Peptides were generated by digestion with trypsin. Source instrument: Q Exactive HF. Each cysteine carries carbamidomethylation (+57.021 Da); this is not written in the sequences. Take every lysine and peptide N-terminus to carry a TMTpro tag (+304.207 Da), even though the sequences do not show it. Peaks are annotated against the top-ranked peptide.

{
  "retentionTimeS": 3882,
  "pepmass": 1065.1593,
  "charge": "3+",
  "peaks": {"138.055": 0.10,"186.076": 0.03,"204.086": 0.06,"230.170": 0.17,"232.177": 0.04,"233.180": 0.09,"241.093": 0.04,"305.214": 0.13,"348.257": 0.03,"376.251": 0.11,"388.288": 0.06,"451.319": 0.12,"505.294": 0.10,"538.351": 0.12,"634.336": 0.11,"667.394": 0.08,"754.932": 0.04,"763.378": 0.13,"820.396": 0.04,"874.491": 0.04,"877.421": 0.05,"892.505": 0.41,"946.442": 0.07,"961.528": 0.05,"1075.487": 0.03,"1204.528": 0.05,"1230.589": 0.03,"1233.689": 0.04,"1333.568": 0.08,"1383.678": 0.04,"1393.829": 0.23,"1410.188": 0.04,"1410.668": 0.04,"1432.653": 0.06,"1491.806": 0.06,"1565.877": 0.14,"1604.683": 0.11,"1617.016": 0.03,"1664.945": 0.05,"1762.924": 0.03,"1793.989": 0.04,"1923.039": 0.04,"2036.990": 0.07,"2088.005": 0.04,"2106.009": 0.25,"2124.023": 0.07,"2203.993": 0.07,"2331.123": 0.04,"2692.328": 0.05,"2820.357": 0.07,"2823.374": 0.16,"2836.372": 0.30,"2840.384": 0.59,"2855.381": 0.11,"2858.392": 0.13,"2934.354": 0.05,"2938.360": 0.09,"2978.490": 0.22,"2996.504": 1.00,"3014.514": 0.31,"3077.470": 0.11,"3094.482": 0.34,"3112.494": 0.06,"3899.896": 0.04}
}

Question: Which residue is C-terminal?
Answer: Residue: lysine (K).

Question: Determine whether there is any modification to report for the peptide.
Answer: Yes, the peptide is modified: phosphorylation on S7 and phosphorylation on S15.

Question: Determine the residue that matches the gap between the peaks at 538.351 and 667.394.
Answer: Between the peaks lies a gap of 129.043, matching glutamate (E), for which the residue mass is 129.043.

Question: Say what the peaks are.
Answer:
- 451.32: y(1) +K
- 538.35: y(2) +S
- 667.39: y(3) +E
- 892.51: y(5) +PQ
- 1491.81: y(7) +KS[Phospho]
- 1762.92: y(10) +VGD
- 376.25: b(1) +A
- 505.29: b(2) +E
- 634.34: b(3) +E
- 763.38: b(4) +E
- 820.40: b(5) +G
- 877.42: b(6) +G
- 874.49: y(5)-H2O
- 961.53: y(6)-H3PO4
- 1393.83: y(7)-H3PO4
- 754.93: y(8)-H3PO4++
- 1565.88: y(9)-H3PO4
- 1664.95: y(10)-H3PO4
- 1793.99: y(11)-H3PO4
- 1923.04: y(12)-H3PO4
- 946.44: b(7)-H3PO4
- 1075.49: b(8)-H3PO4
- 1204.53: b(9)-H3PO4
- 1333.57: b(10)-H3PO4
- 1604.68: b(13)-H3PO4
- 2036.99: b(14)-H3PO4
- 2203.99: b(15)-H3PO4
- 348.26: a(1)
- 305.21: intact tag

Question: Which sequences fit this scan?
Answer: AEEEGGS[Phospho]EEEVGDKS[Phospho]PQESK
Conf.: confident, 99%

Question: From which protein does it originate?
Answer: Neurofilament medium polypeptide (Nefm, P12839), residues 707 to 726.

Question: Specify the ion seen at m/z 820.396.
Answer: m/z 820.396 = b(5); the first 5 residues (AEEEG), charge 1+.